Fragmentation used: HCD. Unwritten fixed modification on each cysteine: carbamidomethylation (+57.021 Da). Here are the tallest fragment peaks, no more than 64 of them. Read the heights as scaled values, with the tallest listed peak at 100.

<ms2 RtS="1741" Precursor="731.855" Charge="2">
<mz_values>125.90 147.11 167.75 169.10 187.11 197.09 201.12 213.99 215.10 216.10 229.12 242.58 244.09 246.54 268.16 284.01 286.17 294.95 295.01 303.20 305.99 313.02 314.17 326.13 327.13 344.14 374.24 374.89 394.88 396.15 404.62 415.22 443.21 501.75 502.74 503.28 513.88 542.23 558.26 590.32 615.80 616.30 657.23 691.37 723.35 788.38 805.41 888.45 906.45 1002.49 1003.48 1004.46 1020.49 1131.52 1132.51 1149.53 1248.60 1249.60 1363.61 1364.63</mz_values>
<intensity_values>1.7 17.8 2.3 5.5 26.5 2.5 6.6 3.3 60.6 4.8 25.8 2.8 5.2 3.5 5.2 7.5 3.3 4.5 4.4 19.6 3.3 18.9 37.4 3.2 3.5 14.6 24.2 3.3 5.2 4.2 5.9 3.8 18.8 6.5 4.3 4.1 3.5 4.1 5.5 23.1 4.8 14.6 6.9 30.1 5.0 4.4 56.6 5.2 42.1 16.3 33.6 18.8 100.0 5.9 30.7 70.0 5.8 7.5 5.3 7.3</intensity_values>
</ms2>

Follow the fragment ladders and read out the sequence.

The precursor's neutral mass is 1461.695 Da, given m/z 731.855 and charge 2+.

Start at 19.018 (water plus a proton) and follow the y series from the C-terminus:
y1 147.11: +128.09 = K
y? 303.20: +156.09 = possibly R, or G + V (order not shown)
y? 374.24: +71.04 = A
y? 503.28: +129.04 = E
y? 590.32: +87.04 = S
y? 691.37: +101.05 = T
y? 805.41: +114.04 = N
y? 906.45: +101.04 = T
y? 1020.49: +114.04 = N
y? 1149.53: +129.04 = E
y? 1248.60: +99.07 = V
y? 1363.61: +115.01 = D
End of the y ladder to MH+: 99.09 = V

Reading from the N-terminal end, the b series starts at a proton (1.007):
b2 215.10: +214.09 = possibly D + V (order not shown)
b3 314.17: +99.07 = V
b4 443.21: +129.04 = E

Sequence with mass gaps: VDVENTNTSEA(156.09 Da)K.

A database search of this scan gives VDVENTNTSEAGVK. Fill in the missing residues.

Gap 156.09 -> GV (156.090)
Peptide mass: 1461.695 Da (calculated).

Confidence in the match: 99%
Explained peaks:
- 147.11: y1
- 187.11: a2
- 197.09: b2-H2O
- 201.12: internal-VE-CO
- 215.10: b2
- 229.12: internal-VE
- 244.09: internal-EN
- 286.17: a3
- 303.20: y3
- 314.17: b3
- 344.14: internal-DVE
- 374.24: y4
- 415.22: a4
- 443.21: b4
- 501.75: y10-H2O++
- 503.28: y5
- 590.32: y6
- 615.80: y12-H2O++
- 616.30: y12-NH3++
- 691.37: y7
- 723.35: p-NH3++
- 788.38: y8-NH3
- 805.41: y8
- 888.45: y9-H2O
- 906.45: y9
- 1002.49: y10-H2O
- 1003.48: y10-NH3
- 1020.49: y10
- 1131.52: y11-H2O
- 1132.51: y11-NH3
- 1149.53: y11
- 1248.60: y12
- 1249.60: y12 isotope
- 1363.61: y13